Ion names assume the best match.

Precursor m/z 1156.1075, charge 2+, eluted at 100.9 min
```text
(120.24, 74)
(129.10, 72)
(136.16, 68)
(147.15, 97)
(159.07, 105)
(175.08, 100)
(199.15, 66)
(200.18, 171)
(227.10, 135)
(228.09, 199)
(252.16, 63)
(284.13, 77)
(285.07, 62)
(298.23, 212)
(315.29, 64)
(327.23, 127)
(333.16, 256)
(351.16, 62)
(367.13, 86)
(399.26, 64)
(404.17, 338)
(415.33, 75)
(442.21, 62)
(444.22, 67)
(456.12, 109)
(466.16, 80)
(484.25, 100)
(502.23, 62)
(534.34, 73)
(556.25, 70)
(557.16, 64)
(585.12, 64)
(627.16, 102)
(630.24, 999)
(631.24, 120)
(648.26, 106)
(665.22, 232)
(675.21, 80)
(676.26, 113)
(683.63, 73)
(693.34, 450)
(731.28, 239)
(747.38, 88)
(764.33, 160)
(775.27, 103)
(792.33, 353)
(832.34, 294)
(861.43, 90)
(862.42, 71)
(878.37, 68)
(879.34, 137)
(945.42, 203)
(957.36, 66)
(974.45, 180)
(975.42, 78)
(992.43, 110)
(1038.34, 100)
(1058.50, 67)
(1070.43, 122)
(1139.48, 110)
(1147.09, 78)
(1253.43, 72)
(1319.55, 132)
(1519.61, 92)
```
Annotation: y(1)+ +K at 147.15; y(2)+ +W at 333.16; y(3)+ +A at 404.17; y(5)+ +PE at 630.24; y(6)+ +T at 731.28; y(7)+ +T at 832.34; y(8)+ +L at 945.42; y(9)+ +I at 1058.50; y(11)+ +FN at 1319.55; y(13)+ +SI at 1519.61; y(15)++ +HV at 878.37; b(2)+ +NL at 228.09; b(3)+ +V at 327.23; b(4)+ +D at 442.21; b(5)+ +N at 556.25; b(6)+ +H at 693.34; b(7)+ +V at 792.33; b(8)+ +S at 879.34; b(9)+ +I at 992.43; b(10)+ +F at 1139.48; b(11)+ +N at 1253.43; y(1)-H2O+ at 129.10; b(6)-H2O+ at 675.21; b(6)-NH3+ at 676.26; b(7)-NH3+ at 775.27; b(8)-H2O+ at 861.43; b(9)-H2O+ at 974.45; a(2)+ at 200.18; a(6)+ at 665.22; a(7)+ at 764.33; parent-H2O++ at 1147.09; immonium W at 159.07; y(5)+ iso1 at 631.24
Sequence: NLVDNHVSIFNILTTPEAWK (confidence 99%)
Modified residues: none
Elemental formula: C106H163N27O31
Monoisotopic mass: 2310.2008 Da
Precursor mass error: -0.2 ppm
Intensity explained: 69%
Backbone bonds with an ion: 17 of 19
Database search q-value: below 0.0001
Source protein: Putative DNA-directed RNA polymerase beta subunit 1 (SPN3US_0023, G5DEB6)
Position in protein: 189-208
Precursor neutral mass: 2310.200 Da

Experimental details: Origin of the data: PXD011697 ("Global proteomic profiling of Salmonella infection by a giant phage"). Sample from Salmonella phage SPN3US. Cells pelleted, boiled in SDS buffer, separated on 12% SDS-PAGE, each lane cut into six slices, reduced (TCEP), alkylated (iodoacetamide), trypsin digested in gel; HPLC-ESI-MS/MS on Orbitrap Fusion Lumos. Recorded for this sample: material: cells; medium: M9CA medium with glucose. Proteolytic enzyme: trypsin. Acquisition instrument: Orbitrap Fusion Lumos. Expect fragment mass errors of up to 0.5 m/z.